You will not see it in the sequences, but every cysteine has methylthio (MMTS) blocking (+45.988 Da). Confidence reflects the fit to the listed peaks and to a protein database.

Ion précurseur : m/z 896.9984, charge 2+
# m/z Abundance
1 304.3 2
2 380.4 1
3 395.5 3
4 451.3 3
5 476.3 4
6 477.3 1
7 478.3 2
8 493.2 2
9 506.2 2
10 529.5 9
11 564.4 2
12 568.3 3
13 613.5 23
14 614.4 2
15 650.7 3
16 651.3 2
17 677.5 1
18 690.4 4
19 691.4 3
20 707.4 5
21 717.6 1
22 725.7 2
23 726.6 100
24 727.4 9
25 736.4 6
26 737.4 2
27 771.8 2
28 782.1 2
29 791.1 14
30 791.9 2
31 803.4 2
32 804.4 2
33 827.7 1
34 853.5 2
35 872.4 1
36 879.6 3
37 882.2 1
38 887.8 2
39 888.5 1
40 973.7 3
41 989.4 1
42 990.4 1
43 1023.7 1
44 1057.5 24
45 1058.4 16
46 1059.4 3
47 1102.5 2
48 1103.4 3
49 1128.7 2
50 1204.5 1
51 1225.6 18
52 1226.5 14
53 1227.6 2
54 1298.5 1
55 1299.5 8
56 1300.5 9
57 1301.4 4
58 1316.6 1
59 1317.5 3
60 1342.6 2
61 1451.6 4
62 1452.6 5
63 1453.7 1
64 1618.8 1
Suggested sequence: VIEPEPAPGPEIIYLR
Estimated confidence: 99%
PTMs: none | Elemental formula: C84H133N19O24 | Calculated mass: 1791.9771 Da | Mass error: +2.9 ppm | Explained intensity: 67% | Cleavages seen: 6 of 15 | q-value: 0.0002 | Precursor neutral mass: 1791.982 Da | Order taken from the database: V1-I2, P4-E5, P6-A7, P8-I12, Y14-R16
What each peak is:
| m/z | ion |
|---|---|
| 451.3 | y3 |
| 564.4 | y4 |
| 1057.5 | y9 |
| 529.5 | y9++ |
| 1225.6 | y11 |
| 613.5 | y11++ |
| 1451.6 | y13 |
| 726.6 | y13++ |
| 791.1 | y14++ |
| 568.3 | b5 |
| 736.4 | b7 |
| 737.4 | b7 isotope |
| 1058.4 | y9 isotope |
| 1226.5 | y11 isotope |
| 1452.6 | y13 isotope |

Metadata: The sample comes from Bemisia tabaci. Sample conditions: material: whole adult insects; medium: cotton seedlings. Proteins were proteolysed with trypsin. Analysis was carried out on LTQ Orbitrap Velos. Fragment tolerance: 0.5 m/z.